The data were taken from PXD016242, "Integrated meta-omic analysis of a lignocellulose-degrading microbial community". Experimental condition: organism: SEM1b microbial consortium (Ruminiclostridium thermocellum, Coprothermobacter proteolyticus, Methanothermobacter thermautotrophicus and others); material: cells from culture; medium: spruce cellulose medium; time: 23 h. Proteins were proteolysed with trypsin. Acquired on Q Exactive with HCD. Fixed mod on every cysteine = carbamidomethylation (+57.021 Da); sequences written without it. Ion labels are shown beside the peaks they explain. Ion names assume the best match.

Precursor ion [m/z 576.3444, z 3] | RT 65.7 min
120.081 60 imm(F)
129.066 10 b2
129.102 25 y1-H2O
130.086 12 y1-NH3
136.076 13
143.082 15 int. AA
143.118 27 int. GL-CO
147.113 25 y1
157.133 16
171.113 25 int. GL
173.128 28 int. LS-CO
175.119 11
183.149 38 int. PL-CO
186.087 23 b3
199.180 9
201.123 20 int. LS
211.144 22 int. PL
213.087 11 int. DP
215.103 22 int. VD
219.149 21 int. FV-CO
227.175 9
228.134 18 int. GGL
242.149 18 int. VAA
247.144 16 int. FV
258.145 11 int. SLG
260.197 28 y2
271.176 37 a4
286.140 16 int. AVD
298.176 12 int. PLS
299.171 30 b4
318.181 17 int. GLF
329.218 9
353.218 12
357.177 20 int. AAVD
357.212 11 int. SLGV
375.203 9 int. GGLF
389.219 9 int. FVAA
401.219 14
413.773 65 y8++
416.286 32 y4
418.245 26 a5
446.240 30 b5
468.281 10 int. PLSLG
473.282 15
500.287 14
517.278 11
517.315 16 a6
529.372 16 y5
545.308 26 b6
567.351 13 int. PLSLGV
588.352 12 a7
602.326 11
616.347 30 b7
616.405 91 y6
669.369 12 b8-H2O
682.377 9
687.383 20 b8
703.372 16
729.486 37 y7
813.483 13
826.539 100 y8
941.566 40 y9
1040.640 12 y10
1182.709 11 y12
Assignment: AGGLFVAAVDPLSLGVLK (confidence 99%)
Chemical formula: C81H135N19O22; Backbone bonds with an ion: 15 of 17; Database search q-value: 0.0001; Protein's organism: Coprothermobacter proteolyticus; Measured neutral mass: 1726.011 Da; Residues whose order the peaks leave open: A1-G2, G15-V16